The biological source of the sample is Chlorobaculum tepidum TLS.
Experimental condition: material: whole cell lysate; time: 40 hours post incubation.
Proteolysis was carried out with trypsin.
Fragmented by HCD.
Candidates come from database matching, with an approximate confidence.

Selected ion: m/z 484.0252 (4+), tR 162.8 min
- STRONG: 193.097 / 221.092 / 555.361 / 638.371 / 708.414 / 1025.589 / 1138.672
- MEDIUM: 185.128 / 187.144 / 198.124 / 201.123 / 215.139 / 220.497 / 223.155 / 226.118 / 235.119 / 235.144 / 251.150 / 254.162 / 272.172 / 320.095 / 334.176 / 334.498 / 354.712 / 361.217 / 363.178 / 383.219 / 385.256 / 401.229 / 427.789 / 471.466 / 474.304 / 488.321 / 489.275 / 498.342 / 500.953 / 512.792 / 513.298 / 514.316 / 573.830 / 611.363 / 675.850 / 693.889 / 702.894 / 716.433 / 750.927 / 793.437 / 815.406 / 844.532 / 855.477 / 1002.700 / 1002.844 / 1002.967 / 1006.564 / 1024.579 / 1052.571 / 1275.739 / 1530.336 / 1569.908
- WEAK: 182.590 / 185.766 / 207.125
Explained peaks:
- b3+, 334.176
- y6++, 354.712
- y3+, 361.217
- PQH internal, 363.178
- y4+, 474.304
- y13+++, 500.953
- y9++, 513.298
- y5+, 611.363
- y11++, 638.371
- y12-NH3++, 693.889
- y6+, 708.414
- y13++, 750.927
- y7+, 855.477
- y9+, 1025.589
- y10+, 1138.672
- y11+, 1275.739
Peptide: LGYVPQHLGLFPHLSVR
Match probability: 99%
Precursor mass error: -0.9 ppm | Matched intensity: 41% | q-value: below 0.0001 | Protein: ABC transporter, ATP-binding protein (CT0668, Q8KEM0) | Residues whose order the peaks leave open: L1-Y3, P5-Q6, G9-L10, S15-R17
Likely co-fragmented peptide: RPFIADDFEKDISLIR (4+, m/z 484.51): b2+ 254.162, b3+ 401.229, y4+ 488.321, b4+ 514.316, y6+ 716.433, b7+ 815.406